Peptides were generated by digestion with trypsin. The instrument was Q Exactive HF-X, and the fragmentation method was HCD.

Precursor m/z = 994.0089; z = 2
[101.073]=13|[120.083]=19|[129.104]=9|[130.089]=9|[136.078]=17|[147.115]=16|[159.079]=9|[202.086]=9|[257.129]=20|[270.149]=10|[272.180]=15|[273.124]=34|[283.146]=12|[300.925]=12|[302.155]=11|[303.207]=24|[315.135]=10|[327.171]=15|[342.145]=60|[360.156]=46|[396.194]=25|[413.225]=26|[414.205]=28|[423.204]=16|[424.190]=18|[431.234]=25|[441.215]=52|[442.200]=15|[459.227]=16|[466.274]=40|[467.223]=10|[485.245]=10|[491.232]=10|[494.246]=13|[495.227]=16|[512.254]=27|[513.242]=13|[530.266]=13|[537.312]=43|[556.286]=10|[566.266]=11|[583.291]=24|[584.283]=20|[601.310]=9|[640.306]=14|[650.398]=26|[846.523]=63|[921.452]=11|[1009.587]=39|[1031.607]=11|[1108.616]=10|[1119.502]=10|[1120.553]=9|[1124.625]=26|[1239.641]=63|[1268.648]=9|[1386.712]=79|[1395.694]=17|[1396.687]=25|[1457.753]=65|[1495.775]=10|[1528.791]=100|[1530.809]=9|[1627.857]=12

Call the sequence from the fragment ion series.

Precursor record: m/z 994.0089 | charge 2+ | neutral mass 1986.003 Da.

The y series goes from the C-terminus, and its starting value is water plus a proton (19.018):
y1 147.115: +128.097 = K
y 303.207: +156.092 = a gap, perhaps R, or G + V
y 466.274: +163.067 = Y
y 537.312: +71.038 = A
y 650.398: +113.086 = L/I
y 846.523: +196.125 = a gap, perhaps P + V
y 1009.587: +163.064 = Y
y 1124.625: +115.038 = D
y 1239.641: +115.016 = D
y 1386.712: +147.071 = F
y 1457.753: +71.041 = A
y 1528.791: +71.038 = A
y 1627.857: +99.066 = V
Last y ion to MH+: 359.15 = residues left unassigned

From the N-terminus, the b series, with one proton (1.007) as its origin:
b2 159.079: +158.072 = a gap, perhaps A + S, or G + T
b3 273.124: +114.045 = N
b4 360.156: +87.032 = S
b5 459.227: +99.071 = V
b6 530.266: +71.039 = A

These singly charged ions give only part of the sequence: [gap 158.072]NSVAAFDDY[gap 196.125]LAY[gap 156.092]K. I and L are not distinguished.

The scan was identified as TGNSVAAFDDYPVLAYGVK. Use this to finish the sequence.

158.072 = TG (calculated 158.069)
196.125 = PV (calculated 196.121)
156.092 = GV (calculated 156.090)
Total: 1985.973 Da calculated, 1986.003 Da from the precursor.

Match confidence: 99%
Assignments: 147.115 -> y1+ +K; 303.207 -> y3+ +GV; 466.274 -> y4+ +Y; 537.312 -> y5+ +A; 650.398 -> y6+ +L; 846.523 -> y8+ +PV; 1009.587 -> y9+ +Y; 1124.625 -> y10+ +D; 1239.641 -> y11+ +D; 1386.712 -> y12+ +F; 1457.753 -> y13+ +A; 1528.791 -> y14+ +A; 1627.857 -> y15+ +V; 159.079 -> b2+ +TG; 273.124 -> b3+ +N; 360.156 -> b4+ +S; 459.227 -> b5+ +V; 530.266 -> b6+ +A; 129.104 -> y1-H2O+; 130.089 -> y1-NH3+; 342.145 -> b4-H2O+; 441.215 -> b5-H2O+; 442.200 -> b5-NH3+; 512.254 -> b6-H2O+; 513.242 -> b6-NH3+; 583.291 -> b7-H2O+; 431.234 -> a5+; 202.086 -> internal NS; 120.083 -> immonium F; 136.078 -> immonium Y